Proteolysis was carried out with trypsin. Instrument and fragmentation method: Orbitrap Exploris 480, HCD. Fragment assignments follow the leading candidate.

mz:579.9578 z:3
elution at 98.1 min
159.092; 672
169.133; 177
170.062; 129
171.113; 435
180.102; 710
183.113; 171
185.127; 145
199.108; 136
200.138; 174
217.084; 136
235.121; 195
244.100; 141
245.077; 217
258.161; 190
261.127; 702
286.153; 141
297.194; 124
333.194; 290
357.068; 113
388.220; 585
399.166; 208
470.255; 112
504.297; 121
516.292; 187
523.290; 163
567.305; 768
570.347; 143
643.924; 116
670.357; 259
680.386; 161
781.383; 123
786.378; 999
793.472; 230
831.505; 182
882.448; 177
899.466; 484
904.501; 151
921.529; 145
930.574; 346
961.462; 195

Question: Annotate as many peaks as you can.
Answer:
ion	m/z
y(2) +WK	333.194
y(3) +H	470.255
y(4) +P	567.305
y(5) +L	680.386
y(6) +L	793.472
y(7) +Q	921.529
b(2) +VW	286.153
y(7)-NH3	904.501
a(2)	258.161
imm. W	159.092

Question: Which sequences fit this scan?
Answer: {"VWDEESAQLLPHWK": 0.99}

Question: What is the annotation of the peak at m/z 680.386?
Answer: The peak at m/z 680.386 is y(5): the last 5 residues (LPHWK), charge 1+.